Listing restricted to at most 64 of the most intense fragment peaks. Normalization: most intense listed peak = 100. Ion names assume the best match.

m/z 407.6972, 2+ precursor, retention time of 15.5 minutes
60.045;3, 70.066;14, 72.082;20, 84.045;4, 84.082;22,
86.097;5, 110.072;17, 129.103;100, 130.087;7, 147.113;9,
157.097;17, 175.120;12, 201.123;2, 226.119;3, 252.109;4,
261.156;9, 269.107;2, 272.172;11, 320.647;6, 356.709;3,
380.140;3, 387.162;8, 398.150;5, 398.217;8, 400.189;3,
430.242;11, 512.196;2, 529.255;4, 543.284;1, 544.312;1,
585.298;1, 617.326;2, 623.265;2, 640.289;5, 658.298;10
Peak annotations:
a2	129.103
imm(K-17)	84.082
imm(V)	72.082
imm(H)	110.072
b2	157.097
y5	658.298
y1	147.113
y2	261.156
y3	398.217
y1-17	130.087
y5-18^2+	320.647
internal EMH	398.150
y5-18	640.289
y4	529.255
imm(E-18)	84.045
internal HN	252.109
internal EMH-18	380.140
internal MH	269.107
internal EMHN	512.196
Match: GVEMHNK
Estimated confidence: 99%
Other possibilities: none close
Chemical formula: C33H55N11O11S | Theoretical neutral mass: 813.3803 Da | Precursor mass error: -0.6 ppm | Intensity explained: 75% | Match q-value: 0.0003 | Measured neutral mass: 813.380 Da

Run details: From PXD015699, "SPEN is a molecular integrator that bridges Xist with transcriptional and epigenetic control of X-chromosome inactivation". Derived from Mus musculus. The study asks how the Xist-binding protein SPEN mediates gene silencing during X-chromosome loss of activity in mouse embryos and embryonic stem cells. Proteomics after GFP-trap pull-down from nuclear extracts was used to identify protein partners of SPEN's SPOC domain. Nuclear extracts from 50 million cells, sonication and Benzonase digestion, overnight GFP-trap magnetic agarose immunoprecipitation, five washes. Sample details: material: nuclear extract; extract: GFP-trap immunoprecipitate. The digestion used trypsin. Acquired on Q Exactive HF-X with HCD.